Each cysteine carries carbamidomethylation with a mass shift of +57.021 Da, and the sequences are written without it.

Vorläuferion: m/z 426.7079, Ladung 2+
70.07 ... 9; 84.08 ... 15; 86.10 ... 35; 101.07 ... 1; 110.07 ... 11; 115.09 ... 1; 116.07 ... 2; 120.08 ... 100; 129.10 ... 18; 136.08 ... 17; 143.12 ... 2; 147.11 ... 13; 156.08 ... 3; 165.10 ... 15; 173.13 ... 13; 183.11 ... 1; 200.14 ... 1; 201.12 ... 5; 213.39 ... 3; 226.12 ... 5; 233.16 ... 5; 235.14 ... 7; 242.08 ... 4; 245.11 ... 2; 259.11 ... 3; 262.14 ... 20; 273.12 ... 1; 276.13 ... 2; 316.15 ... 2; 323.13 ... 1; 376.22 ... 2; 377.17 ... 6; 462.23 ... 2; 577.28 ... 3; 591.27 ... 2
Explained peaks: 84.08 imm. K-NH3 | 86.10 imm. L/I | 101.07 imm. Q | 120.08 imm. F | 129.10 y1-H2O | 147.11 y1 | 173.13 int. SL-CO | 183.11 int. SL-H2O | 201.12 int. SL | 245.11 y2-NH3 | 259.11 b2-NH3 | 262.14 y2 | 276.13 b2 | 316.15 int. SLD | 377.17 y3 | 577.28 y5 | 591.27 b5
ID: FQSLDDK
Assignment confidence: medium, 80%
Could also be: something unlisted (very low, 20%)
Precursor neutral mass: 851.401 Da

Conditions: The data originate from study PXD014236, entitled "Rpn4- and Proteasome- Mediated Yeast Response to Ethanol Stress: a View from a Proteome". Derived from Saccharomyces cerevisiae. Recorded for this sample: medium: YPD. Proteolysis was carried out with trypsin. Acquired on Q Exactive HF.